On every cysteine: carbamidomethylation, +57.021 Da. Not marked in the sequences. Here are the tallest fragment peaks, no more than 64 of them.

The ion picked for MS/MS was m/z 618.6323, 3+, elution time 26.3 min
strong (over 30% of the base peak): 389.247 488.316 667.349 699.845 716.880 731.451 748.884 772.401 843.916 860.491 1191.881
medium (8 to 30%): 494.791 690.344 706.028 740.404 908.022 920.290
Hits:
1) NDQVDM[+15.9949]M[+15.9949]KEGSVVTLR, probability 90%
Calculated monoisotopic mass: 1852.8659 Da; Precursor mass error: +4.9 ppm; Backbone bonds with an ion: 6 of 15; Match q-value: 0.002; Order not shown by the fragments: N1-Q3, V4-M7, G10-V12, T14-R16
Fragment ions:
716.880 → y13-CH4SO++
748.884 → y13++
731.451 → y7+
860.491 → y8+
389.247 → y3+
488.316 → y4+
690.344 → y12-H2O++
494.791 → y9++

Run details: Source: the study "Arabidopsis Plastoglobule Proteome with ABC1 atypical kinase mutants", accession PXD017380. Derived from Arabidopsis thaliana. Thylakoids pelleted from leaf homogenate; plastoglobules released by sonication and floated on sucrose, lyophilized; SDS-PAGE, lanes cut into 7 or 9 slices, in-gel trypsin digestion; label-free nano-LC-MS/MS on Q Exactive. Peptides were generated by digestion with trypsin. Instrument of acquisition: Q Exactive.